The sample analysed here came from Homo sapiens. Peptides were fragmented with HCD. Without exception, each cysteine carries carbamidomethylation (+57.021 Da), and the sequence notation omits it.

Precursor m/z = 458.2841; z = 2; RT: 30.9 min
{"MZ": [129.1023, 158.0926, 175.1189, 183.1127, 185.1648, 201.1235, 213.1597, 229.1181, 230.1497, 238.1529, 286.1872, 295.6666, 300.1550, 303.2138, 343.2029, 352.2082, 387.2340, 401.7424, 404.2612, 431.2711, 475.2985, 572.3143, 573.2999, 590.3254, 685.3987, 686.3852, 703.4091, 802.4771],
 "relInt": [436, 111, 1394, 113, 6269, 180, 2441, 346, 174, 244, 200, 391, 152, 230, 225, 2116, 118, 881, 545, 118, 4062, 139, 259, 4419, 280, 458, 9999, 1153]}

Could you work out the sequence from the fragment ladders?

Neutral precursor mass: 914.554 Da, from m/z 458.2841 at charge 2+.

y ions, from the C-terminus, starting at water plus a proton (19.018):
y1 175.1189: +156.1011 = R
y2 303.2138: +128.0949 = K
y3 404.2612: +101.0474 = T
y4 475.2985: +71.0373 = A
y5 590.3254: +115.0269 = D
y6 703.4091: +113.0837 = L/I
y7 802.4771: +99.0680 = V
The whole peptide (MH+) lies 113.08 above the last y ion, matching L/I

The sequence assigned to this spectrum is LVLDATKR, and its computed mass is 914.555 Da. The steps do not tell L from I, so the letters chosen there are not shown by the ladders.

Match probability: 99%
Peak labels:
* 175.1189 = y1
* 303.2138 = y2
* 404.2612 = y3
* 475.2985 = y4
* 238.1529 = y4(2+)
* 590.3254 = y5
* 295.6666 = y5(2+)
* 703.4091 = y6
* 352.2082 = y6(2+)
* 802.4771 = y7
* 401.7424 = y7(2+)
* 213.1597 = b2
* 158.0926 = y1-17
* 286.1872 = y2-17
* 387.2340 = y3-17
* 572.3143 = y5-18
* 573.2999 = y5-17
* 685.3987 = y6-18
* 686.3852 = y6-17
* 343.2029 = y6-18(2+)
* 185.1648 = a2
* 201.1235 = int. LD-28
* 229.1181 = int. LD
* 230.1497 = int. TK
* 300.1550 = int. LDA